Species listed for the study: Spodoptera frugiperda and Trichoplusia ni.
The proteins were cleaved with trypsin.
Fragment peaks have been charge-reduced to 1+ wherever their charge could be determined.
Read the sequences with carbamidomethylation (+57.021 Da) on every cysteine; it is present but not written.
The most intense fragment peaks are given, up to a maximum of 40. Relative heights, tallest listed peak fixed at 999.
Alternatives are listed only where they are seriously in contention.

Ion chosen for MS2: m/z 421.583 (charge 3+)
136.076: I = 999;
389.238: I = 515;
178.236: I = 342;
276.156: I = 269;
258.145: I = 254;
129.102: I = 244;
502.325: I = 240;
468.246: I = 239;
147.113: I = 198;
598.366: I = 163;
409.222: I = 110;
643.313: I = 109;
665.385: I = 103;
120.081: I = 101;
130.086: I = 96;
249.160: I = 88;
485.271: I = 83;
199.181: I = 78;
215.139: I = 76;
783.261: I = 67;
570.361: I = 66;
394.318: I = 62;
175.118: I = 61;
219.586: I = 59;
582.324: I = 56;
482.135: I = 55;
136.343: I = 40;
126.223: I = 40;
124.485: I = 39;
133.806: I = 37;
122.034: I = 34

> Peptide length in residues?
A total of 10 residues.

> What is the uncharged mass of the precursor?
M = (m/z − 1.00728) × 3 = 1261.727 Da.

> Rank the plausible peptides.
KIENLYILEK
Est. probability: 99%

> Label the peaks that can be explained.
147.113 is y1 +K | 276.156 is y2 +E | 389.238 is y3 +L | 502.325 is y4 +I | 665.385 is y5 +Y | 485.271 is b4 | 598.366 is b5 +L | 129.102 is y1-H2O | 130.086 is y1-NH3 | 258.145 is y2-H2O | 468.246 is b4-NH3 | 570.361 is a5 | 136.076 is imm. Y

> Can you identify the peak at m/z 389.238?
The ion y3 accounts for m/z 389.238: the last 3 residues (LEK), charge 1+.